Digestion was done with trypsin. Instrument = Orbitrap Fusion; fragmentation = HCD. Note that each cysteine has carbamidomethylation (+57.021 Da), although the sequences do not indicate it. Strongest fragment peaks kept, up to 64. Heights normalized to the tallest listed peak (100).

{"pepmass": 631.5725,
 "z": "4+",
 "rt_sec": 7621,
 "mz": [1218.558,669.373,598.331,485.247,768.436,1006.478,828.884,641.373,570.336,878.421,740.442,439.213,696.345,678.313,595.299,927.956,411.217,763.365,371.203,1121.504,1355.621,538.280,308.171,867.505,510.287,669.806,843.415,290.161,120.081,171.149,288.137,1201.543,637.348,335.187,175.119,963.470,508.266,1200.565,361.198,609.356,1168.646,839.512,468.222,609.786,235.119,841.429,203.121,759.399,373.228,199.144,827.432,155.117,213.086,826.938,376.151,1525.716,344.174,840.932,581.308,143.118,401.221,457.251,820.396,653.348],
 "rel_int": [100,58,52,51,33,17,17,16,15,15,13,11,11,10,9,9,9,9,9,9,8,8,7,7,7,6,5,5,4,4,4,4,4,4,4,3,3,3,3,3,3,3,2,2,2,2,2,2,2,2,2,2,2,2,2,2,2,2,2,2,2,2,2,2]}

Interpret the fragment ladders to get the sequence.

From precursor m/z 631.5725 and charge 4+, the neutral mass comes to 2522.261 Da.

Reading from the C-terminal end, the y series starts at water plus a proton (19.018):
y1 175.119: +156.101 = R
y2 361.198: +186.079 = W
y3 508.266: +147.068 = F
y4 595.299: +87.033 = S
y5 696.345: +101.046 = T
y6 843.415: +147.070 = F
y7 1006.478: +163.063 = Y
y8 1121.504: +115.026 = D
y9 1218.558: +97.054 = P
y10 1355.621: +137.063 = H
y12 1525.716: +170.095 = perhaps A + V, or G + L/I (order unknown)
Final y -> MH+: 997.55 = a gap of unknown composition

b-ion ladder, read starting at the N-terminus, from a single proton (1.007):
b? 371.203: +370.196 = a gap of unknown composition
b? 485.247: +114.044 = N
b? 598.331: +113.084 = L/I
b? 669.373: +71.042 = A
b? 768.436: +99.063 = V
b? 867.505: +99.069 = V
b? 1168.646: +301.141 = a gap of unknown composition

Across the two ladders, b 867.505 to the complement of y 1525.716: 131.05 = M

Sequence with mass gaps: {370.196}NLAVVM{170.095}HPDYFTSFWR. Each L may be isoleucine.

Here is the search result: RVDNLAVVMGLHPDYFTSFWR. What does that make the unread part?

RVD accounts for the 370.196 gap (calc. 370.196).
GL accounts for the 170.095 gap (calc. 170.106).
Peptide mass: 2522.253 Da (calculated).

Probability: 0.99
Explained peaks: 1218.558 is y9, 669.373 is b6, 598.331 is b5, 485.247 is b4, 768.436 is b7, 1006.478 is y7, 828.884 is y13++, 641.373 is a6, 570.336 is a5, 878.421 is y14++, 740.442 is a7, 439.213 is MGLH internal, 696.345 is y5, 678.313 is y10++, 595.299 is y4, 927.956 is y15++, 763.365 is y12++, 371.203 is b3, 1121.504 is y8, 1355.621 is y10, 308.171 is GLH internal, 867.505 is b8, 669.806 is y10-NH3++, 843.415 is y6, 120.081 is b2-NH3++, 171.149 is VV-CO internal, 288.137 is VMG internal, 335.187 is b6++, 175.119 is y1, 963.470 is y16++, 508.266 is y3, 361.198 is y2, 1168.646 is b11, 839.512 is a8, 468.222 is b4-NH3, 609.786 is y9++, 235.119 is HP internal, 841.429 is b15++ M+1, 759.399 is b14++, 199.144 is VV internal, 213.086 is PD internal, 376.151 is PDY internal, 1525.716 is y12, 344.174 is y2-NH3, 840.932 is b15++, 581.308 is b5-NH3, 401.221 is AVVM internal, 457.251 is a4